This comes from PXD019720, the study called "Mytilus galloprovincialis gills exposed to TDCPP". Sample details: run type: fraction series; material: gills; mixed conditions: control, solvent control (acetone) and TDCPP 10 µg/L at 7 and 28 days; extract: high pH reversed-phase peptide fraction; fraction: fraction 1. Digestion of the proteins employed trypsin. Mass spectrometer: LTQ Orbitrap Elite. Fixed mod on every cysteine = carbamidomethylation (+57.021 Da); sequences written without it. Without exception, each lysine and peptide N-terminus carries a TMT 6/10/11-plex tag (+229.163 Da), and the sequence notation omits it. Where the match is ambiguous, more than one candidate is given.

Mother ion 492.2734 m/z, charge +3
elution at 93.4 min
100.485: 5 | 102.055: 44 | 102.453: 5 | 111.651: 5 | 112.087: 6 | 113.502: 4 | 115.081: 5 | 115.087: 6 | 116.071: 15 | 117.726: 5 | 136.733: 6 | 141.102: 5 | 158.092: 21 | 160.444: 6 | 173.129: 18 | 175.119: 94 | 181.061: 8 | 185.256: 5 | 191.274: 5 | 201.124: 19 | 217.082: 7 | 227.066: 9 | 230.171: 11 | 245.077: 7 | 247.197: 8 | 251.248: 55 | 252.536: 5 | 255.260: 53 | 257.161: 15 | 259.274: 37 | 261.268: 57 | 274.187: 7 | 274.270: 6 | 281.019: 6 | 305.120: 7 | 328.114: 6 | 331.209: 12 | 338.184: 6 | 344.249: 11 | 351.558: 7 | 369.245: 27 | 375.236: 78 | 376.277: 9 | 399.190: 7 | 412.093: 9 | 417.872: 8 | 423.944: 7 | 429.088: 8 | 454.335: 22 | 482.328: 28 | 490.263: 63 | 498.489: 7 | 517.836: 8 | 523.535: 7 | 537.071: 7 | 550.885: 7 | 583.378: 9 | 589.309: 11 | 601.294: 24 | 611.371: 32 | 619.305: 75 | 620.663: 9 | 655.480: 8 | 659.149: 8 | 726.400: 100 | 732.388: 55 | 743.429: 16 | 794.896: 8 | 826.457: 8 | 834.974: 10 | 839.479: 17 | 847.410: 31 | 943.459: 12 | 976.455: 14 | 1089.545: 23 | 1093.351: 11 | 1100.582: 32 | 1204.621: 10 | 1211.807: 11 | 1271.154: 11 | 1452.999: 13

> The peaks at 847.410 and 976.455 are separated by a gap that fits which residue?
The gap equals 129.045 and corresponds to glutamate (E), which has a residue mass of 129.043.

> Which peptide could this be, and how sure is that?
RIEDLEDTVR
Chance of being right: 0.99
Next best: none found

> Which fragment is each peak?
102.055 is imm E, 112.087 is imm R-NH3, 158.092 is y1-NH3, 173.129 is int(TV-CO), 175.119 is y1, 201.124 is int(TV), 217.082 is int(DT), 227.066 is int(ED-H2O), 230.171 is whole tag, 245.077 is int(ED), 257.161 is y2-NH3, 274.187 is y2, 375.236 is y3, 482.328 is b2-NH3, 490.263 is y4, 601.294 is y5-H2O, 611.371 is b3-NH3, 619.305 is y5, 726.400 is b4-NH3, 732.388 is y6, 743.429 is b4, 839.479 is b5-NH3, 847.410 is y7, 976.455 is y8, 1089.545 is y9, 1100.582 is b7